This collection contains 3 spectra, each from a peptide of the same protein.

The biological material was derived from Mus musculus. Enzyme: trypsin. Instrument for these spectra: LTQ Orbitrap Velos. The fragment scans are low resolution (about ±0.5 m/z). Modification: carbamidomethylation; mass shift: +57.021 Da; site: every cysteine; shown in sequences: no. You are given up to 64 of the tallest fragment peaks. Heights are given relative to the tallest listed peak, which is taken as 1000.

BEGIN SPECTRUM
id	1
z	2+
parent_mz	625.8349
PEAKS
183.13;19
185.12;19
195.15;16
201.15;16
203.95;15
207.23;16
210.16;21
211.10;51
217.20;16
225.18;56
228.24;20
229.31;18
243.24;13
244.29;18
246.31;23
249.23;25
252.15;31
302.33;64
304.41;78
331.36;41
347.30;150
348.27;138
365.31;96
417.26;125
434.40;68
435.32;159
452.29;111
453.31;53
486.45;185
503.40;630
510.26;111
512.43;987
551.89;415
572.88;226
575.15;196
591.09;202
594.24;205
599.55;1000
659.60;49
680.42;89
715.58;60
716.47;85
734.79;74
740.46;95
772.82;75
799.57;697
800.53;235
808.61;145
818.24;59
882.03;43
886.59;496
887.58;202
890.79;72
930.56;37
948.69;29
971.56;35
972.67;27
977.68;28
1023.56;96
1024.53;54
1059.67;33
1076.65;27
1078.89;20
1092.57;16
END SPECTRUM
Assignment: LNHSWPIVER (0.95)
Peak labels: 512.43 is y8++ | 799.57 is y6+ | 503.40 is y8-H2O++ | 886.59 is y7+ | 800.53 is y6+ M+1 | 887.58 is y7+ M+1 | 435.32 is b4-NH3+ | 347.30 is b3-H2O+ | 452.29 is b4+ | 1023.56 is y8+ | 365.31 is b3+ | 304.41 is y2+ | 434.40 is b4-H2O+ | 1024.53 is y8+ M+1 | 211.10 is b2-NH3+ | 930.56 is b8-NH3+ | 1059.67 is b9-NH3+ | 1076.65 is b9+ | 210.16 is b2-H2O+ | 228.24 is b2+

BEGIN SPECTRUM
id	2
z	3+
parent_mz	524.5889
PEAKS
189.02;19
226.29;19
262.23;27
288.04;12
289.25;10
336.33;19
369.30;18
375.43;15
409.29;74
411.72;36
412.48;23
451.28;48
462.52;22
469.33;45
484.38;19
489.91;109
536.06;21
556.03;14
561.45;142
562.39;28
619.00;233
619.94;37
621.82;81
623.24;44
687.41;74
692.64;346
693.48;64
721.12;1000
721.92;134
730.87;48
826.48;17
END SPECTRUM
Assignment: MGFDAIDKADVFSR (0.99)
Peak labels: 721.12 is y13++ | 692.64 is y12++ | 619.00 is y11++ | 561.45 is y10++ | 409.29 is y3+ | 451.28 is b4+ | 469.33 is y8++ | 623.24 is y5+ | 411.72 is y7++ | 262.23 is y2+

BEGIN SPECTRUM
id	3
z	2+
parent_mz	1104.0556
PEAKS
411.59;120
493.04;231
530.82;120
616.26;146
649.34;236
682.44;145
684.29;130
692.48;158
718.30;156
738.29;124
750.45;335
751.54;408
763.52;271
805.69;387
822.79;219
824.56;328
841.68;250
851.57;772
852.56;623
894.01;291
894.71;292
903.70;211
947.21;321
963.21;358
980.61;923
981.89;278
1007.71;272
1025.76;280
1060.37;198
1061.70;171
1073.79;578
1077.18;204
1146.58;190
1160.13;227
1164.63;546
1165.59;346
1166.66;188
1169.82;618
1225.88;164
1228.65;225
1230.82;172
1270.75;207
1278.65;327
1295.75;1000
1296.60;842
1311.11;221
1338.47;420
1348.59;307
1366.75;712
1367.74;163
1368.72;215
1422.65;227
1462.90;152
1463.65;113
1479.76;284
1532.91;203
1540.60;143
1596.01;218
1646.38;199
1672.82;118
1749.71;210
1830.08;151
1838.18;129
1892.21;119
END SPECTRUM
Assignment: TLTSPLDLAMALETTNSLCR (0.99)
Peak labels: 1295.75 is y11+ | 980.61 is y8+ | 1296.60 is y11+ M+1 | 851.57 is y7+ | 1366.75 is y12+ | 1164.63 is y10+ | 1165.59 is y10+ M+1 | 750.45 is y6+ | 1278.65 is y11-NH3+ | 894.01 is y16-H2O++ | 1479.76 is y13+ | 841.68 is b8+ | 649.34 is y5+ | 1146.58 is y10-H2O+ | 1367.74 is y12+ M+1 | 1672.82 is b16+

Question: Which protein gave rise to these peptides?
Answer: SURP and G-patch domain-containing protein 2 (Sugp2, Q8CH09).

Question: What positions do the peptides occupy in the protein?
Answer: MGFDAIDKADVFSR (304-317), TLTSPLDLAMALETTNSLCR (448-467), LNHSWPIVER (623-632).

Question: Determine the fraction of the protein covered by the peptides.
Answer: They account for 44 of the protein's 1067 residues (4%).